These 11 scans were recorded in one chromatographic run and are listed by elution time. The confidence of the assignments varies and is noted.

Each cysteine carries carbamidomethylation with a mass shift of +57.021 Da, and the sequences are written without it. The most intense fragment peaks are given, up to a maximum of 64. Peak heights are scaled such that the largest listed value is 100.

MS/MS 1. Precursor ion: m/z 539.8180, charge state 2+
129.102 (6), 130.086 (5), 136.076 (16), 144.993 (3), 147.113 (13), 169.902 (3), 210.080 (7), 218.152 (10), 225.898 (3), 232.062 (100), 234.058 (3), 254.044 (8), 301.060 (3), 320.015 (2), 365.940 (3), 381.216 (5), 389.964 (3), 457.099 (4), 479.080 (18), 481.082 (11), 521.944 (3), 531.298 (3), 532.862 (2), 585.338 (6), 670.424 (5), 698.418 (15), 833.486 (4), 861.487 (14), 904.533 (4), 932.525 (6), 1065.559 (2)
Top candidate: RVEISIYAK
Confidence: fair, 80%
Annotated peaks: [(129.102, "y1-H2O"), (130.086, "y1-NH3"), (136.076, "imm. Y"), (147.113, "y1"), (218.152, "y2"), (381.216, "y3"), (531.298, "parent-NH3²⁺"), (585.338, "b5"), (670.424, "a6"), (698.418, "b6"), (861.487, "b7"), (904.533, "a8"), (932.525, "b8")]

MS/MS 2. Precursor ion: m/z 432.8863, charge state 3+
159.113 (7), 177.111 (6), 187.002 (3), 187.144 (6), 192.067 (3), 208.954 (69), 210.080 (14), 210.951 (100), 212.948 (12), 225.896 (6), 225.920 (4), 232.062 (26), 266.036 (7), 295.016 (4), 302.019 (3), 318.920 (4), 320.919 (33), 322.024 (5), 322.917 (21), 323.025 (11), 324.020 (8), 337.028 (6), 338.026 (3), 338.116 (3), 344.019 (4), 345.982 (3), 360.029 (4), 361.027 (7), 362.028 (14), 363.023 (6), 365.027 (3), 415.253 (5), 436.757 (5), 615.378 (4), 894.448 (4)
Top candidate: unknown

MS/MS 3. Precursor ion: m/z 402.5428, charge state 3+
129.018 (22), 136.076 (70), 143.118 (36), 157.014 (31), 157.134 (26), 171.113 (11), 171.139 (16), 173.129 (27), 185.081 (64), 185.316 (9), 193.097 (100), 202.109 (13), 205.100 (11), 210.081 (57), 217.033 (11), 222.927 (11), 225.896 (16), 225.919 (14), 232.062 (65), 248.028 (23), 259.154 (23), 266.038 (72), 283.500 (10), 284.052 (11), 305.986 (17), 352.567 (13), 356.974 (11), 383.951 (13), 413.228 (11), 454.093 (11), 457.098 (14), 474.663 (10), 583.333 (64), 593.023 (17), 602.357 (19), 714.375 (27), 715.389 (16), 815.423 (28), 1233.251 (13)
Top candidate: GYGLTMGLHTR
Confidence: fair, 80%
Annotated peaks: [(136.076, "imm. Y"), (193.097, "a2"), (413.228, "y3"), (583.333, "y5"), (714.375, "y6"), (815.423, "y7")]

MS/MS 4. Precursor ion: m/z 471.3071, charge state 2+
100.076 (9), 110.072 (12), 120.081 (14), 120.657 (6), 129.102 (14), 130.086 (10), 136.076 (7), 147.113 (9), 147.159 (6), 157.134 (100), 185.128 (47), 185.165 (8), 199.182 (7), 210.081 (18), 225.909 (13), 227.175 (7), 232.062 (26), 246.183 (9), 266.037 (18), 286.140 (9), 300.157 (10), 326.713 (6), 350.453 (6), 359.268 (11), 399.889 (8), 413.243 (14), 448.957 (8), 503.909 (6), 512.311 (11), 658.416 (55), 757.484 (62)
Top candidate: ALVGEILVK
Confidence: good, 90%
Annotated peaks: [(129.102, "y1-H2O"), (130.086, "y1-NH3"), (147.113, "y1"), (157.134, "a2"), (185.128, "b2"), (199.182, "internal IL-CO"), (227.175, "internal IL"), (246.183, "y2"), (286.140, "internal VGE"), (300.157, "internal GEI"), (359.268, "y3"), (413.243, "internal GEIL"), (658.416, "y6"), (757.484, "y7")]

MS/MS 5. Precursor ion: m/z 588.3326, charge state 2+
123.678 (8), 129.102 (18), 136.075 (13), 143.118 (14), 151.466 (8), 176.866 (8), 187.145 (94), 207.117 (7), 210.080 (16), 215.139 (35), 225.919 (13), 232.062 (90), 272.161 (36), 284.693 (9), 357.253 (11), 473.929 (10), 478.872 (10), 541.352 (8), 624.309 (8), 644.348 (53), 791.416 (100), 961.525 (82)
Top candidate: TIGIFGGGQLGR
Confidence: good, 90%
Annotated peaks: [(187.145, "a2"), (215.139, "b2"), (272.161, "b3"), (644.348, "y7"), (791.416, "y8"), (961.525, "y10")]

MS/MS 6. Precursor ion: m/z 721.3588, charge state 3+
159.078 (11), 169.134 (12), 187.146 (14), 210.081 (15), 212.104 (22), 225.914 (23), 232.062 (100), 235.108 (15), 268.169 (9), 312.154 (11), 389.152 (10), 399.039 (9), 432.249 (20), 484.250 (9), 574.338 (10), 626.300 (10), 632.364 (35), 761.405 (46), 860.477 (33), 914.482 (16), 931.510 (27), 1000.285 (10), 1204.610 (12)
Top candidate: GTAFDPVAAEGGSAAVETVGEVK
Confidence: good, 90%
Annotated peaks: [(159.078, "b2"), (212.104, "b3-H2O"), (268.169, "internal PVA"), (432.249, "y4"), (632.364, "y6"), (761.405, "y7"), (860.477, "y8"), (914.482, "y9-NH3"), (931.510, "y9")]

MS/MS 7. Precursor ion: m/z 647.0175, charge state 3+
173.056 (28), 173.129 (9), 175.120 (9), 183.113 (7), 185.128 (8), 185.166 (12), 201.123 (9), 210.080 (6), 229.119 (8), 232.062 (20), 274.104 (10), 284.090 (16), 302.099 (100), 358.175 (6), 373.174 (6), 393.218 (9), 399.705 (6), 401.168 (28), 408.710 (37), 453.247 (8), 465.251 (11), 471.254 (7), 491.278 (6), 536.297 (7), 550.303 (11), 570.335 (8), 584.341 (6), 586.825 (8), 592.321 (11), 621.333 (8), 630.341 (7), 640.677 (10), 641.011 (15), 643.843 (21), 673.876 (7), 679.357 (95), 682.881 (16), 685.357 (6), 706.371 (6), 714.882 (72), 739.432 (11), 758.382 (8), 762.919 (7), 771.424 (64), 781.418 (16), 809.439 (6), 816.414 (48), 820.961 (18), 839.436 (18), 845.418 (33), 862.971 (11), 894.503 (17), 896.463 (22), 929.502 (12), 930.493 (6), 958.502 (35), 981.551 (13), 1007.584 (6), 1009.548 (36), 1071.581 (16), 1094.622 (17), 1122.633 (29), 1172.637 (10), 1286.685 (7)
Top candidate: unassigned
Seems to contain ions of: DGEVIAANTLLSHEVM(+15.99)VK [z=3] - b2 173.056, b3 302.099, y3 393.218, b4 401.168, y6 758.382, y7 845.418, y8 958.502, y9 1071.581, y10 1172.637, y11 1286.685

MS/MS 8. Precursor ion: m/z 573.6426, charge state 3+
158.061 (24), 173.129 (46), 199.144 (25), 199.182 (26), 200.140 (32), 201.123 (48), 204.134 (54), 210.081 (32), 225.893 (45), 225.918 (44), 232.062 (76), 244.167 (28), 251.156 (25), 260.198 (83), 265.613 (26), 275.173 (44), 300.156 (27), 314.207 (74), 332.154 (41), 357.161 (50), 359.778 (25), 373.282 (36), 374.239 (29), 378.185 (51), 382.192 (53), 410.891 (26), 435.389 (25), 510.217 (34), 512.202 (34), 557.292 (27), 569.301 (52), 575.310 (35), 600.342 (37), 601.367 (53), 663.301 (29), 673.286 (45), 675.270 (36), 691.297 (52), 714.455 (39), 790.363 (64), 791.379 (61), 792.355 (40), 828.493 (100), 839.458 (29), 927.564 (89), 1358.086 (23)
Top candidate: no peptide assigned

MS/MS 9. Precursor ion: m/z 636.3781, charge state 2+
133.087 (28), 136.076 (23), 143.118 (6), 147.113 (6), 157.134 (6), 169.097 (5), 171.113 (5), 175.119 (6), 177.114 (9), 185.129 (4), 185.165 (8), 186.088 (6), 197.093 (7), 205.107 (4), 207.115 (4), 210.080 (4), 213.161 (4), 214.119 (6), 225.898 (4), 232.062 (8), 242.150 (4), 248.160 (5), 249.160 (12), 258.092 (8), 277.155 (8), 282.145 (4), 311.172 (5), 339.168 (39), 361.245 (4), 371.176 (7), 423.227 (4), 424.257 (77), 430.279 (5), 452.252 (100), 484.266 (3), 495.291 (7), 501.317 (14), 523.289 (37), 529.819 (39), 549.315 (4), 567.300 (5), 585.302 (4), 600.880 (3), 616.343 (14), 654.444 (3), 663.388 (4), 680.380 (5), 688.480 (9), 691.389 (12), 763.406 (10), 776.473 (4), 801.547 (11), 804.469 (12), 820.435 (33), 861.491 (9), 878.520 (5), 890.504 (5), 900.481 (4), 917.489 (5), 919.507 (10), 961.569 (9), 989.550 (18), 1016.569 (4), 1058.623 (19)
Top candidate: VNPCIITIITK
Confidence: fair, 70%
Annotated peaks: [(147.113, "y1"), (197.093, "b2-NH3"), (214.119, "b2"), (248.160, "y2"), (311.172, "b3"), (361.245, "y3"), (529.819, "y9²⁺"), (801.547, "y7"), (961.569, "y8"), (1058.623, "y9")]

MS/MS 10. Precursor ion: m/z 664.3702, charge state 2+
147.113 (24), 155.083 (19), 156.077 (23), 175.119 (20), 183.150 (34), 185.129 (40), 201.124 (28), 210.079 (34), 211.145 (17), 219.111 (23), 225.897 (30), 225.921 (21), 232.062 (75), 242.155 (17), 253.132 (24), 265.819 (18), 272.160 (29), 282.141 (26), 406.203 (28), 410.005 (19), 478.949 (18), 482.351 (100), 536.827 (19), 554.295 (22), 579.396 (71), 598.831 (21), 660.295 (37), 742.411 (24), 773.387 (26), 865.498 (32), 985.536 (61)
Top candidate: no reliable match

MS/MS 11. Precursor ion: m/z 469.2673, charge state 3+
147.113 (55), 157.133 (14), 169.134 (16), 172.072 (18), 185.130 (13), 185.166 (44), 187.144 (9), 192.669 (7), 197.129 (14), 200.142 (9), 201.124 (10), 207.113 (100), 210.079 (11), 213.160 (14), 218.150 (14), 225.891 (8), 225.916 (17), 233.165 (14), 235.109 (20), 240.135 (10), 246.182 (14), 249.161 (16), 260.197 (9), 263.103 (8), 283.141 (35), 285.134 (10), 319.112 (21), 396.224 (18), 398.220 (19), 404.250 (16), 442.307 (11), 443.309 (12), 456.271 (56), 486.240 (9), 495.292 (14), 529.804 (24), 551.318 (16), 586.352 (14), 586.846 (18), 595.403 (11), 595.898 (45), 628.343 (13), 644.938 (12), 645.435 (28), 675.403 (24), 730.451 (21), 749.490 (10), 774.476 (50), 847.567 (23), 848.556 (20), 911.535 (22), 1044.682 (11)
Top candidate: AYLFHVNLSTLK
Confidence: good, 95%
Annotated peaks: [(147.113, "y1"), (207.113, "a2"), (235.109, "b2"), (260.197, "y2"), (398.220, "internal LFH"), (456.271, "y8²⁺"), (529.804, "y9²⁺"), (586.352, "y10²⁺"), (675.403, "y6"), (774.476, "y7"), (911.535, "y8")]

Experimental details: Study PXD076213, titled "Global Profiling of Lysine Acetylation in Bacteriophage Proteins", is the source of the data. The study profiles lysine acetylation across the proteome of the Acinetobacter baumannii phage vB_AbaM_DLP3. It compares purified phage particles with phage-infected host cells sampled 15 minutes after infection, and tests several protein solubilisation methods (urea, RapiGest, deoxycholate) to improve coverage. Digested with trypsin. These are HCD spectra acquired on Q Exactive HF.